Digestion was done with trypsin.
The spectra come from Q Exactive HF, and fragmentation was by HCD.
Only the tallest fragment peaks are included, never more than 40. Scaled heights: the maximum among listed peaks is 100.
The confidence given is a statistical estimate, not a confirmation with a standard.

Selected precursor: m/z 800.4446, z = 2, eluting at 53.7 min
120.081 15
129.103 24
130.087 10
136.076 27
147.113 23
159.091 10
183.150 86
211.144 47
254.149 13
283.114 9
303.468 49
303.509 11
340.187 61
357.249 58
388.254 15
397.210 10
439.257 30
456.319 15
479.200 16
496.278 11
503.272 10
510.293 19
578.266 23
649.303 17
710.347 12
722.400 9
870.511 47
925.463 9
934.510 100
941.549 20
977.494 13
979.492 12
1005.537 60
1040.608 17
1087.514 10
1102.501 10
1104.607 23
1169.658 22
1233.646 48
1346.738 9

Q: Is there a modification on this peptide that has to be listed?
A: Yes, modified as follows: oxidation on M9.

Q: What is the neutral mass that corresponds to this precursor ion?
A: M = (m/z − 1.00728) × 2 = 1598.875 Da.

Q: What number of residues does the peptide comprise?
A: 15 residues.

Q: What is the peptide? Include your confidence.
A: GVPIEVAPM[+15.9949]AYVPIK (confidence 0.99)

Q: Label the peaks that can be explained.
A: 147.11 y1 +K; 357.25 y3 +PI; 456.32 y4 +V; 934.51 y8; 1005.54 y9 +A; 503.27 y9 2+; 1104.61 y10 +V; 1233.65 y11 +E; 1346.74 y12 +I; 722.40 y13 2+ +P; 254.15 b3 +GVP; 496.28 b5 +IE; 130.09 y1-NH3; 870.51 y8-CH4SO; 941.55 y9-CH4SO; 1040.61 y10-CH4SO; 1169.66 y11-CH4SO; 129.10 a2; 183.15 int. PI-CO; 211.14 int. PI; 340.19 int. PIE; 397.21 int. EVAP; 439.26 int. VPIE; 510.29 int. PIEVA; 578.27 int. PM[+15.9949]AYV; 136.08 Imm-Y

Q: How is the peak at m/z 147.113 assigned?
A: m/z 147.113 is due to y1, that is, the last residue (K), charge 1+.

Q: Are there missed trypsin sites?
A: Zero missed sites.